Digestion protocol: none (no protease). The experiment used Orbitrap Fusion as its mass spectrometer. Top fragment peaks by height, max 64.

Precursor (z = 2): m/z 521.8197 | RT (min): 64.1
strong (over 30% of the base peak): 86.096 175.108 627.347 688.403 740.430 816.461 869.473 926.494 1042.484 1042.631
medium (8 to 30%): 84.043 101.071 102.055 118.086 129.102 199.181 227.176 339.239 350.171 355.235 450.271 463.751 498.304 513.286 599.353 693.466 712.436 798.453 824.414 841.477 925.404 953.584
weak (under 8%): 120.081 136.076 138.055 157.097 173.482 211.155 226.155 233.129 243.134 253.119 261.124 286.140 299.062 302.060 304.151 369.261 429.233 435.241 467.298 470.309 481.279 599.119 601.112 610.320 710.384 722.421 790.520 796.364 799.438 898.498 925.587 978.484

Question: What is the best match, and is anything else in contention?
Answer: LLQPKIPYA [confident, 99%]

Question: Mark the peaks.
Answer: y2 +YA at 253.119, y3 +P at 350.171, y6 +PKI at 688.403, y7 +Q at 816.461, b2 +LL at 227.176, b3 +Q at 355.235, b6 +PKI at 693.466, b7 +P at 790.520, b8 +Y at 953.584, y7-NH3 at 799.438, a2 at 199.181, a8 at 925.587, precursor at 1042.631, internal PKI at 339.239, internal LQPK at 467.298, internal PKIPY at 599.353, L/I immonium at 86.096, Q immonium at 101.071, Y immonium at 136.076

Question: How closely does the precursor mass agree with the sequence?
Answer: Error in ppm: +2.5 (calculated m/z 521.8184).